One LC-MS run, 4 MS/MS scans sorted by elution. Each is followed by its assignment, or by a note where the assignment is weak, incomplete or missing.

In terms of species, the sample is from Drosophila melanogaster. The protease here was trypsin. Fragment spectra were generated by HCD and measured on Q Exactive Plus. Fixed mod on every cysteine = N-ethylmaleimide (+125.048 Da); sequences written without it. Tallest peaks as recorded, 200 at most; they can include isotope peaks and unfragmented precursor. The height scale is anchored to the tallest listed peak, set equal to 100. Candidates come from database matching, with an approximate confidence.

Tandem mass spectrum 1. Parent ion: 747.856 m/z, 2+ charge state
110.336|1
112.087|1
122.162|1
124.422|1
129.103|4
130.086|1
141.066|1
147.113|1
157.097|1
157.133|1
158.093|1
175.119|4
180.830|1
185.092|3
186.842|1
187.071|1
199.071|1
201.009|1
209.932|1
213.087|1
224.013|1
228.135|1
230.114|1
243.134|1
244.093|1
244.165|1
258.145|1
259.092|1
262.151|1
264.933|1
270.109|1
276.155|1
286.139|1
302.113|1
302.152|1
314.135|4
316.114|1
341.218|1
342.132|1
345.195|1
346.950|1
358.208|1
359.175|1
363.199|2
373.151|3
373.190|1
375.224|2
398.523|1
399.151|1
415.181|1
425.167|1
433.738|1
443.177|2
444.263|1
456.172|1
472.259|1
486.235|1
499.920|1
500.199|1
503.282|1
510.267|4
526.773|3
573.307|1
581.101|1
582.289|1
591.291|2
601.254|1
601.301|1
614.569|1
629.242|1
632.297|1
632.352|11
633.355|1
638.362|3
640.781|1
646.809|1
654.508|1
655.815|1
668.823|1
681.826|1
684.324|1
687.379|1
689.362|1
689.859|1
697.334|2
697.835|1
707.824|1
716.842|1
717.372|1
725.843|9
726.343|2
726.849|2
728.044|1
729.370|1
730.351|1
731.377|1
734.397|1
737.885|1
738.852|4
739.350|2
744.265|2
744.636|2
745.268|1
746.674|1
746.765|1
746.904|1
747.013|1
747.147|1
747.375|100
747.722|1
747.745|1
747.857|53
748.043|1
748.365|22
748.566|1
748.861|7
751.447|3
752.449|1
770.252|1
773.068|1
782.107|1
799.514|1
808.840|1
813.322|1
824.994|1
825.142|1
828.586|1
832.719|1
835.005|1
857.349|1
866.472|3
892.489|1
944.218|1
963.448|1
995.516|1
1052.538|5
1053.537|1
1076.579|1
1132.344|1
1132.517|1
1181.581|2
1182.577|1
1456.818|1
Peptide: (+26)-TGEEGEDIKFTSR
ID confidence: 0.85
Peak annotations: 175.119: y1, 262.151: y2, 363.199: y3, 510.267: y4, 638.362: y5, 751.447: y6, 866.472: y7, 433.738: y7²⁺, 995.516: y8, 1052.538: y9, 526.773: y9²⁺, 1181.581: y10, 591.291: y10²⁺, 655.815: y11²⁺, 684.324: y12²⁺, 185.092: b2, 314.135: b3, 443.177: b4, 500.199: b5, 629.242: b6, 744.265: b7, 857.349: b8, 1132.517: b10, 158.093: y1-NH3, 582.289: y10-H2O²⁺, 646.809: y11-H2O²⁺, 425.167: b4-H2O, 157.097: a2, 286.139: a3, 415.181: a4, 738.852: precursor-H2O²⁺, 747.857: precursor²⁺, 187.071: internal-GE, 259.092: internal-EE, 316.114: internal-GEE, 112.087: immonium R-NH3, 739.350: precursor-H2O²⁺ iso1, 745.268: b7 iso1, 748.365: precursor²⁺ iso1, 748.861: precursor²⁺ iso2, 752.449: y6 iso1, 1053.537: y9 iso1, 1182.577: y10 iso1

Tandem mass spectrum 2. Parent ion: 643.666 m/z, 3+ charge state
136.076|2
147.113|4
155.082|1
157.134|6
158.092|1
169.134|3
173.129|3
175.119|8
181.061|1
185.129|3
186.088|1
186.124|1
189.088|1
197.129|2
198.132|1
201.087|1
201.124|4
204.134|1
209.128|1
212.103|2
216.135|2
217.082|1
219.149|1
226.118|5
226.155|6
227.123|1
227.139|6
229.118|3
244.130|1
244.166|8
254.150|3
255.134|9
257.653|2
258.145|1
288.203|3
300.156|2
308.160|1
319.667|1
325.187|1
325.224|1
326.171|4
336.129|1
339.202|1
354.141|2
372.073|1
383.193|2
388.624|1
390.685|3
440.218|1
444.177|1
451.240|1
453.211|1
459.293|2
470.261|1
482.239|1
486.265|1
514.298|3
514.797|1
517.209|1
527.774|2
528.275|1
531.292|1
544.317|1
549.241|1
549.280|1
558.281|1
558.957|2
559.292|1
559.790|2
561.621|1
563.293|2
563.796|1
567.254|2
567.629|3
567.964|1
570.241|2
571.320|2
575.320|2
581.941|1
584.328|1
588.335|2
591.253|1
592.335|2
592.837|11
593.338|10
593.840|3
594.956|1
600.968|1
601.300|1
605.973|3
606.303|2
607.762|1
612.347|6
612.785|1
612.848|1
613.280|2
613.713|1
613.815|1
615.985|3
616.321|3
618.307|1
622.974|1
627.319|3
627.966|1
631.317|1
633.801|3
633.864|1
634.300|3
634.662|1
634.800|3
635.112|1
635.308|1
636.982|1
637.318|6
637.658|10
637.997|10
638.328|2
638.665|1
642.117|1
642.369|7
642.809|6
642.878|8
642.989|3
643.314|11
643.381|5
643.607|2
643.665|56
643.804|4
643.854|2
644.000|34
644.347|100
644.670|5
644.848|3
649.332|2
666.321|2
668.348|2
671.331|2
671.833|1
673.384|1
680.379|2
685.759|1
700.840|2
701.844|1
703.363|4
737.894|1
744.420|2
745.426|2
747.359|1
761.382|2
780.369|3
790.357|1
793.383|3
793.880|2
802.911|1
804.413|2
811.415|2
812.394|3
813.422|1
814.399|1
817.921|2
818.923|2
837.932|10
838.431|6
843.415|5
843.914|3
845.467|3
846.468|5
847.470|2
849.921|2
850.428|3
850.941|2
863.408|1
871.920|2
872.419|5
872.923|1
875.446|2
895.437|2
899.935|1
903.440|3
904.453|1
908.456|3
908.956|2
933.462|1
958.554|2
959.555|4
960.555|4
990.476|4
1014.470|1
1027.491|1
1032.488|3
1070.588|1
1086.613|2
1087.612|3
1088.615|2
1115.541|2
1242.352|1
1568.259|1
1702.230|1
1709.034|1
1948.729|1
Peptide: (+26)-LDAEDKIKDATDESKPK
ID confidence: 0.80
Peak annotations: 147.113: y1, 244.166: y2, 459.293: y4, 588.335: y5, 703.363: y6, 804.413: y7, 875.446: y8, 990.476: y9, 559.790: y10²⁺, 680.379: y12²⁺, 737.894: y13²⁺, 837.932: y15²⁺, 558.957: y15³⁺, 895.437: y16²⁺, 255.134: b2, 326.171: b3, 570.241: b5, 811.415: b7, 470.261: b8²⁺, 527.774: b9²⁺, 563.293: b10²⁺, 613.815: b11²⁺, 671.331: b12²⁺, 843.415: b15²⁺, 226.155: y2-H2O, 308.160: b3-H2O, 227.139: a2, 637.658: precursor-H2O³⁺, 643.665: precursor³⁺, 528.275: b9²⁺ iso1, 559.292: y15³⁺ iso1, 563.796: b10²⁺ iso1, 637.997: precursor-H2O³⁺ iso1, 638.328: precursor-H2O³⁺ iso2, 638.665: precursor-H2O³⁺ iso3, 644.000: precursor³⁺ iso1, 671.833: b12²⁺ iso1, 838.431: y15²⁺ iso1, 843.914: b15²⁺ iso1

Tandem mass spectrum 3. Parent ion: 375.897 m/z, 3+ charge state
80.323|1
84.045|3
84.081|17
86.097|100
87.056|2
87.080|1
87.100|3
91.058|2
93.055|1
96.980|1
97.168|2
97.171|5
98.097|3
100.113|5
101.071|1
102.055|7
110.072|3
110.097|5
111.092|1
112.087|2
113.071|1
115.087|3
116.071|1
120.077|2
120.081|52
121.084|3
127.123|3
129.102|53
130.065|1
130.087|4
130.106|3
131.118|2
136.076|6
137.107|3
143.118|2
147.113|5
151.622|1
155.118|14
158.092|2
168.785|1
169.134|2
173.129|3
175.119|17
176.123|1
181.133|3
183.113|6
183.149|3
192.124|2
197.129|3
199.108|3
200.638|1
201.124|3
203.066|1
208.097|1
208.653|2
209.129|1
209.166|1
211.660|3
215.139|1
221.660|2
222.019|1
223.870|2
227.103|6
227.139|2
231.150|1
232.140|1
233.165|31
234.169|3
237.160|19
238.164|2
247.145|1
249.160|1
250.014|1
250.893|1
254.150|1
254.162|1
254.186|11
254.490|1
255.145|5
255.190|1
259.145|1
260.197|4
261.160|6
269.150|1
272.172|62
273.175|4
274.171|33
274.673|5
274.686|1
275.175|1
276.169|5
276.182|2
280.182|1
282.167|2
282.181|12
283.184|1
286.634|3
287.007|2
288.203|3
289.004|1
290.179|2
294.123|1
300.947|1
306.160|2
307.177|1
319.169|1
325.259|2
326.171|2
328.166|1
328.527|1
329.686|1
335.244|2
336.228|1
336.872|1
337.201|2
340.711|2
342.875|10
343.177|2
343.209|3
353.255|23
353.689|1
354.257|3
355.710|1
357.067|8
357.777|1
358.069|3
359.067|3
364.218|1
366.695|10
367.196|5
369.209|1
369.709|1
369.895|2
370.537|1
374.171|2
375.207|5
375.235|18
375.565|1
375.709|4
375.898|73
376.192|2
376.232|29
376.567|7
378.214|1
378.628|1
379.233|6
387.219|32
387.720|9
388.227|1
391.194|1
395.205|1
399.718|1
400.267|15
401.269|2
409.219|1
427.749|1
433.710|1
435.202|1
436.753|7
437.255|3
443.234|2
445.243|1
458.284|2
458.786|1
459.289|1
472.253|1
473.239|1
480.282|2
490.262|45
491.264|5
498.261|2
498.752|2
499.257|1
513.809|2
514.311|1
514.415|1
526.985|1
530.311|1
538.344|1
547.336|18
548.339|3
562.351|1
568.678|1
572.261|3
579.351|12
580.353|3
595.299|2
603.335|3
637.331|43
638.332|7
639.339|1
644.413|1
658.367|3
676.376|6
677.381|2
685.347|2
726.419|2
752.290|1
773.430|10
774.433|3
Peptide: (+26)-VKVPEFKPR
ID confidence: 0.80
Peak annotations: 175.119: y1, 272.172: y2, 400.267: y3, 200.638: y3²⁺, 547.336: y4, 274.171: y4²⁺, 676.376: y5, 773.430: y6, 387.219: y6²⁺, 436.753: y7²⁺, 254.186: b2, 353.255: b3, 579.351: b5, 290.179: b5²⁺, 726.419: b6, 158.092: y1-NH3, 254.162: y2-H2O, 255.145: y2-NH3, 192.124: y3-NH3²⁺, 530.311: y4-NH3, 658.367: y5-H2O, 329.686: y5-H2O²⁺, 378.214: y6-H2O²⁺, 427.749: y7-H2O²⁺, 237.160: b2-NH3, 335.244: b3-H2O, 336.228: b3-NH3, 98.097: a1, 325.259: a3, 369.895: precursor-H2O³⁺, 375.898: precursor³⁺, 326.171: internal-VPE, 374.171: internal-PEF, 473.239: internal-VPEF, 84.045: immonium E-H2O, 84.081: immonium K-NH3, 102.055: immonium E, 112.087: immonium R-NH3, 120.081: immonium F, 121.084: immonium F iso1, 176.123: y1 iso1, 238.164: b2-NH3 iso1, 255.190: b2 iso1, 273.175: y2 iso1, 274.673: y4²⁺ iso1, 275.175: y4²⁺ iso2, 354.257: b3 iso1, 376.232: precursor³⁺ iso1, 376.567: precursor³⁺ iso2, 387.720: y6²⁺ iso1, 401.269: y3 iso1, 437.255: y7²⁺ iso1, 548.339: y4 iso1, 580.353: b5 iso1, 677.381: y5 iso1, 774.433: y6 iso1

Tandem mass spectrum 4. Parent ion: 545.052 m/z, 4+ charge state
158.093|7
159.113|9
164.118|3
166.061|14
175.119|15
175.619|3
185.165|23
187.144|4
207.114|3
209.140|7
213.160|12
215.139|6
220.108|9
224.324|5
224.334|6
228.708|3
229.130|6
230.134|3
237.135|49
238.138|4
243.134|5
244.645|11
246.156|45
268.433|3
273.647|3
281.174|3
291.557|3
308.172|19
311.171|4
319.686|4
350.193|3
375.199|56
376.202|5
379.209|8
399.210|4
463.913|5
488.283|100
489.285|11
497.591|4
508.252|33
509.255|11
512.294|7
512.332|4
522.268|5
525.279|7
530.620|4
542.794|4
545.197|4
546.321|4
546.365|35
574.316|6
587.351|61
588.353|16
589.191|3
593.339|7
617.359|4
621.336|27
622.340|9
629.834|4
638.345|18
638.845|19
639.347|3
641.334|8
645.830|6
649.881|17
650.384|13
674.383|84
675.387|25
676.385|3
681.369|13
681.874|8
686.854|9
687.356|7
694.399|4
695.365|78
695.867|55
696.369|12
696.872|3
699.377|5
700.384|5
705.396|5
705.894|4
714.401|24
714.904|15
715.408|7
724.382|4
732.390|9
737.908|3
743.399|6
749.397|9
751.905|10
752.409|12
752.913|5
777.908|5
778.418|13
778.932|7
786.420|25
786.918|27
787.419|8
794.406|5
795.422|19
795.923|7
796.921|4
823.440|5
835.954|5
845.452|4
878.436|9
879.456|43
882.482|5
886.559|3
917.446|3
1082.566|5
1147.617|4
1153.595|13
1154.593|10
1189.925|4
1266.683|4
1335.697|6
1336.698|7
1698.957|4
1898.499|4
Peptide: VHAAELQELRQNLSVLEAR at M+1
ID confidence: 0.99
Peak annotations: 175.119: y1, 246.156: y2, 375.199: y3, 488.283: y4, 244.645: y4²⁺, 587.351: y5, 674.383: y6, 593.339: y10²⁺, 649.881: y11²⁺, 714.401: y12²⁺, 237.135: b2, 308.172: b3, 379.209: b4, 508.252: b5, 621.336: b6, 311.171: b6²⁺, 749.397: b7, 878.436: b8, 1147.617: b10, 574.316: b10²⁺, 638.345: b11²⁺, 695.365: b12²⁺, 463.913: b12³⁺, 751.905: b13²⁺, 795.422: b14²⁺, 530.620: b14³⁺, 158.093: y1-NH3, 229.130: y2-NH3, 705.396: y12-H2O²⁺, 629.834: b11-NH3²⁺, 686.854: b12-NH3²⁺, 743.399: b13-NH3²⁺, 786.420: b14-H2O²⁺, 835.954: b15-H2O²⁺, 209.140: a2, 185.165: internal-VL-CO, 213.160: internal-VL, 215.139: internal-EL-CO, 243.134: internal-EL, 399.210: internal-RQN, 512.294: internal-LRQN, 238.138: b2 iso1, 376.202: y3 iso1, 489.285: y4 iso1, 509.255: b5 iso1, 588.353: y5 iso1, 622.340: b6 iso1, 638.845: b11²⁺ iso1, 639.347: b11²⁺ iso2, 650.384: y11²⁺ iso1, 675.387: y6 iso1, 676.385: y6 iso2, 687.356: b12-NH3²⁺ iso1, 695.867: b12²⁺ iso1, 696.369: b12²⁺ iso2, 696.872: b12²⁺ iso3, 705.894: y12-H2O²⁺ iso1, 714.904: y12²⁺ iso1, 715.408: y12²⁺ iso2, 752.409: b13²⁺ iso1, 752.913: b13²⁺ iso2, 786.918: b14-H2O²⁺ iso1, 787.419: b14-H2O²⁺ iso2, 795.923: b14²⁺ iso1